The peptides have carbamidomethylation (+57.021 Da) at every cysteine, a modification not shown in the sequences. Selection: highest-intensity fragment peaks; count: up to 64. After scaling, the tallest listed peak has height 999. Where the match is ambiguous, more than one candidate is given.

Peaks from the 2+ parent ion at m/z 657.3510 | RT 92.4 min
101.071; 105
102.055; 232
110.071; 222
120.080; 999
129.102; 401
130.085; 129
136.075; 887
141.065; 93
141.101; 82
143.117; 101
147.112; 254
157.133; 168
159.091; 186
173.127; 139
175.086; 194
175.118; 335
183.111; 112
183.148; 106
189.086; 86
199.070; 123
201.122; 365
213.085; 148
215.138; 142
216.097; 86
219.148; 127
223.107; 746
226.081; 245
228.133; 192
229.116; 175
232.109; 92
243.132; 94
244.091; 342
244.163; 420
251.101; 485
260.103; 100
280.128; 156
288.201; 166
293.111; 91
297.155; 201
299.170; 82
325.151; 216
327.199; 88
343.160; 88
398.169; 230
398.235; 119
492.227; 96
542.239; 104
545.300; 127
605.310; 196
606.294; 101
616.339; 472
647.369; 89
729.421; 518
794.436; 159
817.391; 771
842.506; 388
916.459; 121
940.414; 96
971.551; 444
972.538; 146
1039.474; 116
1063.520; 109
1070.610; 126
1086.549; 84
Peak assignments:
- y1 +R, 175.118
- y2 +L, 288.201
- y4 +QE, 545.300
- y5 +A, 616.339
- y6 +L, 729.421
- y7 +L, 842.506
- y8 +E, 971.551
- y9 +V, 1070.610
- b2 +EN, 244.091
- b3 +V, 343.160
- b2-H2O, 226.081
- b3-H2O, 325.151
- a1, 102.055
- a2, 216.097
- imm Q, 101.071
Likeliest peptide: ENVELLAQELR
Reliability: 90%
PTMs: none
Calculated monoisotopic mass: 1312.6987 Da
Precursor mass error: -8.5 ppm
Matched intensity: 27%
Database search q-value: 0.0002
Neutral mass: 1312.687 Da
Likely interfering peptide: SYFVPDLSEEK [z=2] - y1 147.112, b2 251.101, b3 398.169, y4 492.227, y5 605.310, y7 817.391, y8 916.459, y9 1063.520

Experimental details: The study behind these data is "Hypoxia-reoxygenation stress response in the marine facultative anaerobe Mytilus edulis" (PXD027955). The biological material was derived from Mytilus edulis. Sample conditions: material: digestive gland mitochondria; extract: phosphoprotein enrichment; treatment: normoxic control. Proteins were digested with trypsin. Data acquired on Q Exactive.